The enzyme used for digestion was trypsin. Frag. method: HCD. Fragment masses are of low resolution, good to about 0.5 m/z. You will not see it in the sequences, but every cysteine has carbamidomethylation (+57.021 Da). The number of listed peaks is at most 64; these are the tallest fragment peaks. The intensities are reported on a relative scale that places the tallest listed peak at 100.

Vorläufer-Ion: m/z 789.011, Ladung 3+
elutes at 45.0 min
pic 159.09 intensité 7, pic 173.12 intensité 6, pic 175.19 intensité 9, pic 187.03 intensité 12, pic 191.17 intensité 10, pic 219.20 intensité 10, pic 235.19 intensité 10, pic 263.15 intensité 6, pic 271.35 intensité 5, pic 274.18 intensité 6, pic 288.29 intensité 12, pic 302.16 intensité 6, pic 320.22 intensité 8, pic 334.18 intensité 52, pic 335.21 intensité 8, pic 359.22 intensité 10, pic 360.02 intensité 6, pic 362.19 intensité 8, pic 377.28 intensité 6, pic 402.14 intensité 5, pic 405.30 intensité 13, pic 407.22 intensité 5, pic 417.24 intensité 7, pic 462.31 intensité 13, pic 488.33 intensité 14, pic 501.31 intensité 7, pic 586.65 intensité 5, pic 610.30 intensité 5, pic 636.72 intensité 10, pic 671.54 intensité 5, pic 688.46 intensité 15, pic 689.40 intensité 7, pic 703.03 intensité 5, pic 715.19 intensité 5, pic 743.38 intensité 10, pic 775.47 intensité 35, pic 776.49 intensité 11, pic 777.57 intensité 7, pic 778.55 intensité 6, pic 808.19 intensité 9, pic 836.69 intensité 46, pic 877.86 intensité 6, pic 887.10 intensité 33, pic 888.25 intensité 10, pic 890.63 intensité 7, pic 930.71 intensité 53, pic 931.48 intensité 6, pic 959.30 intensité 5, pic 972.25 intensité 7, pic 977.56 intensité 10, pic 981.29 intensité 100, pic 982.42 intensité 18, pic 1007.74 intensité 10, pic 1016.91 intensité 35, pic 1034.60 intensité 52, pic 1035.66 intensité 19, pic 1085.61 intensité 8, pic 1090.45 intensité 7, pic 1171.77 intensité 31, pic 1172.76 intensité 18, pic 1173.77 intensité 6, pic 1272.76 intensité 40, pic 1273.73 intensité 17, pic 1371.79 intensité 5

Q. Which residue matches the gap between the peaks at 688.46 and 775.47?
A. The separation is 87.01, consistent with serine (S) at residue mass 87.03.

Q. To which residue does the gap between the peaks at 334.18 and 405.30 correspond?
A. That is a gap of 71.12, so it matches alanine (A) (residue mass 71.04).

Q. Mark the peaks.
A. y1 +R 175.19, y4 +SAE 462.31, y6 +PE 688.46, y7 +S 775.47, y8 +D 890.63, y9 +S 977.56, y10 +G 1034.60, y11 +H 1171.77, y11^2 586.65, y12 +T 1272.76, y12^2 636.72, y13 +V 1371.79, y14^2 +N 743.38, y15^2 +E 808.19, y16^2 +G 836.69, y17^2 +T 887.10, y18^2 +S 930.71, y19^2 +T 981.29, y20^2 +A 1016.91, y21^2 +F 1090.45, b2 +AD 187.03, b3 +F 334.18, b4 +A 405.30, y6-17 671.54, y20-18^2 1007.74, b5-18 488.33, a2 159.09, a4 377.28, y6+i 689.40, y7+i 776.49, y10+i 1035.66, y11+i 1172.76, y12+i 1273.73

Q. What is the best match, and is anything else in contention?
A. ADFATSTGENVTHGSDSPESAER
Match probability: 0.99

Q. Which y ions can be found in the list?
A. y1, y4, y6, y7, y8, y9, y10, y11, y12, y13, y14, y15, y16, y17, y18, y19, y20 and y21.